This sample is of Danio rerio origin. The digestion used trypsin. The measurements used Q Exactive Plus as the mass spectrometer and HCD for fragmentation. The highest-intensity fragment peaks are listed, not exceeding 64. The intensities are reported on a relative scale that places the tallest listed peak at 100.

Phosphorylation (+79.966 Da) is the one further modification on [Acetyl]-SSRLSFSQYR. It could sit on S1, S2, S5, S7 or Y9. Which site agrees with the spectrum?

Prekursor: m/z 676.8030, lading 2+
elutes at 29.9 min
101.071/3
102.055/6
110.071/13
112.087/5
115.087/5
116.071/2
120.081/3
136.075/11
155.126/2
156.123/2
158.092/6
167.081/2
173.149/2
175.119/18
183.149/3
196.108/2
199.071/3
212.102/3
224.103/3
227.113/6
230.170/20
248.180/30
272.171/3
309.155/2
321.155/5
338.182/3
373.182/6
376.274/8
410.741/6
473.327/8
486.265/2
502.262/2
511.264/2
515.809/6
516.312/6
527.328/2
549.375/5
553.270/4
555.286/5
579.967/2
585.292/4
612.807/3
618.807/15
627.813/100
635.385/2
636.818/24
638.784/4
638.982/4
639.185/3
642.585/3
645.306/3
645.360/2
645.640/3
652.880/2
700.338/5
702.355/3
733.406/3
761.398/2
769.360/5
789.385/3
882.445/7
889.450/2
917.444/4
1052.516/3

Result: site S5, [Acetyl]-SSRLS[Phospho]FSQYR. The fragment evidence, y4 at 553.270 and y5 at 700.338, agrees with S5 but not with S7. A fit to b3 at 373.182 and b4 at 486.265 is obtained with S5 and not with S2. Compatible with b3 at 373.182 and b4 at 486.265: S5. Not compatible: S1.

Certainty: secure, 99%
Explained peaks: 101.071 imm Q, 102.055 a1, 112.087 imm R-NH3, 120.081 imm F, 136.075 imm Y, 158.092 y1-NH3, 175.119 y1, 199.071 b2-H2O, 321.155 y2-NH3, 338.182 y2, 373.182 b3, 486.265 b4, 553.270 y4, 555.286 b5-H3PO4, 627.813 prec-H3PO4^2+, 700.338 y5, 702.355 b6-H3PO4, 769.360 y6-H3PO4, 789.385 b7-H3PO4, 882.445 y7-H3PO4, 917.444 b8-H3PO4